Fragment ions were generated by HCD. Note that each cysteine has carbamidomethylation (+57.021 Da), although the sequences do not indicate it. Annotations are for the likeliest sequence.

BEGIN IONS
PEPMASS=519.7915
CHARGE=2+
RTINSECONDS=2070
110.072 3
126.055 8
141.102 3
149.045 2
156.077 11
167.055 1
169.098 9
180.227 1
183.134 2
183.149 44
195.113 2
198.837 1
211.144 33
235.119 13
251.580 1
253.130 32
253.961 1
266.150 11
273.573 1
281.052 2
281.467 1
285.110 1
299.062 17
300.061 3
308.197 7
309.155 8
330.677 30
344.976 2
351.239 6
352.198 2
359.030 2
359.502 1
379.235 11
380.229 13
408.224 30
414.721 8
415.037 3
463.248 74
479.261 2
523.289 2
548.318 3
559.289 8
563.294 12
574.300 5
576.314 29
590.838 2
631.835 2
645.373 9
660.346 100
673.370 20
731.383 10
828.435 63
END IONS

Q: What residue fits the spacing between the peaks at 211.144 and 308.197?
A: Delta = 97.053; match: proline (P) (residue mass 97.053).

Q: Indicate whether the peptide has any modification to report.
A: The answer is no.

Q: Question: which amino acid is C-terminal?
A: Histidine, i.e. H.

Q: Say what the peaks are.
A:
mz,ion
156.077,y1+ +H
253.130,y2+ +P
352.198,y3+ +V
563.294,y5+ +PN
660.346,y6+ +P
330.677,y6++
731.383,y7+ +A
828.435,y8+ +P
414.721,y8++
463.248,y9++ +P
211.144,b2+ +LP
308.197,b3+ +P
379.235,b4+ +A
235.119,y2-H2O+
183.149,a2+
351.239,a4+
141.102,int(PA-CO)
169.098,int(PA)
195.113,int(PP)
266.150,int(PPA)
309.155,int(PPN)
408.224,int(PPNV)
574.300,int(PPAPPN)
576.314,int(PAPPNV)
110.072,Imm-H

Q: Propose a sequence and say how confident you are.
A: LPPAPPNVPH, probability 99%

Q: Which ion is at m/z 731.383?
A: The ion at m/z 731.383 is y7+, corresponding to the last 7 residues (APPNVPH), charge 1+.